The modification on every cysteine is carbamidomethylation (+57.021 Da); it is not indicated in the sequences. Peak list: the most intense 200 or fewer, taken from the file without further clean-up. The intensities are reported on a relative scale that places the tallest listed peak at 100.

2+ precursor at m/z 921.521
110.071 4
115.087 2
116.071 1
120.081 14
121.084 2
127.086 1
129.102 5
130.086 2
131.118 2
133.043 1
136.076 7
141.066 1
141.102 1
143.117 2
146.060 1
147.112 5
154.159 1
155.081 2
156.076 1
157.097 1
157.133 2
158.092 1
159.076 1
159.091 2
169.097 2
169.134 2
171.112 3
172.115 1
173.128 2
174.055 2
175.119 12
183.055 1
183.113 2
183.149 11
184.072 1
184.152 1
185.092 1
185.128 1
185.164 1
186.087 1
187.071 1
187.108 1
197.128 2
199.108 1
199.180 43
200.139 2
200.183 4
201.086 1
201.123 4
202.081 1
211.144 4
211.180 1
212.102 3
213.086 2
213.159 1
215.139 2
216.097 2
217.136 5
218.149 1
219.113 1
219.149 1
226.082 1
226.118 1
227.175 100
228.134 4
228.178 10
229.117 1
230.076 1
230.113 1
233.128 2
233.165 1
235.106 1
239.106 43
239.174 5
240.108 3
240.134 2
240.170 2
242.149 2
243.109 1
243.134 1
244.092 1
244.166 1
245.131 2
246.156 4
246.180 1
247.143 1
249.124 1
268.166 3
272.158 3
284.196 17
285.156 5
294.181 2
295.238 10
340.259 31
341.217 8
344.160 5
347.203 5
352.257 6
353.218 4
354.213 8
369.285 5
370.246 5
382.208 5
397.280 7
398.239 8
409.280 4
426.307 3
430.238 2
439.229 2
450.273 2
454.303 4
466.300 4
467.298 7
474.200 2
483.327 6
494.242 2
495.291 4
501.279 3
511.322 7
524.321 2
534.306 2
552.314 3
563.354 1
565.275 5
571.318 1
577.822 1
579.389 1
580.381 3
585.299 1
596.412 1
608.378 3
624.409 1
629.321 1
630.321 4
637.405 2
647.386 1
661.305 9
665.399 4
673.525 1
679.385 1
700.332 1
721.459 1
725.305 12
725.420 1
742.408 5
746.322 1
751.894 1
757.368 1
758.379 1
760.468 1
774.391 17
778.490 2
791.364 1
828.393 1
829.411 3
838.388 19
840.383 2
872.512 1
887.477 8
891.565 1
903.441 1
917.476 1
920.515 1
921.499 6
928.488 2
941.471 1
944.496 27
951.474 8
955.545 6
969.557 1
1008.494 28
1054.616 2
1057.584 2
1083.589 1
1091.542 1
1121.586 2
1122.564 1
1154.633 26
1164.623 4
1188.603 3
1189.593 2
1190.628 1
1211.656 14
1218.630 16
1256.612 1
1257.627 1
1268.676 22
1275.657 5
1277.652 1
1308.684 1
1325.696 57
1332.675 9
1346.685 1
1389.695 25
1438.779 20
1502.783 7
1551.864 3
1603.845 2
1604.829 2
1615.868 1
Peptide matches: {"LLILGGGPIGILCAM(ox)TAR": "99%"}
Modifications: oxidation on M15 | Theoretical neutral mass: 1841.0267 Da | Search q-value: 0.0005 | Neutral mass: 1841.027 Da
Fragment matches:
imm(C(cam))	133.043
y1-NH3	158.092
y1	175.119
a2	199.180
a2 iso1	200.183
internal-GGP	212.102
b2	227.175
internal-LGG	228.134
b2 iso1	228.178
y2	246.156
internal-GPI	268.166
internal-ILG	284.196
internal-LGGG	285.156
b3	340.259
internal-ILGG	341.217
y3	347.203
internal-LILG	397.280
y4-CH4SO	430.238
y4	494.242
y5-CH4SO	501.279
y5	565.275
a7	596.412
b7	624.409
y12-H2O^2+	629.321
y6-CH4SO	661.305
b8	721.459
y6	725.305
y15^2+	751.894
y7-CH4SO	774.391
y7	838.388
y8-CH4SO	887.477
b10	891.565
y9-CH4SO	944.496
y8	951.474
y9	1008.494
y10-CH4SO	1057.584
y10	1121.586
y11-CH4SO	1154.633
y12-CH4SO	1211.656
y11	1218.630
y13-CH4SO	1268.676
y12	1275.657
y14-CH4SO	1325.696
y13	1332.675
y14	1389.695
y15-CH4SO	1438.779
y15	1502.783
y16-CH4SO	1551.864
y16	1615.868

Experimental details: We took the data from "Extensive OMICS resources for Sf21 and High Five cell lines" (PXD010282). The study's record names Spodoptera frugiperda and Trichoplusia ni. Conditions of this sample: strain: Sf21; material: cells; extract: tryptic peptides, high pH reversed-phase prefractionated; method: MaxQuant Andromeda peak list, HCD FTMS. Proteins were cut into peptides with trypsin. Note that fragments of known charge are reported as if singly charged.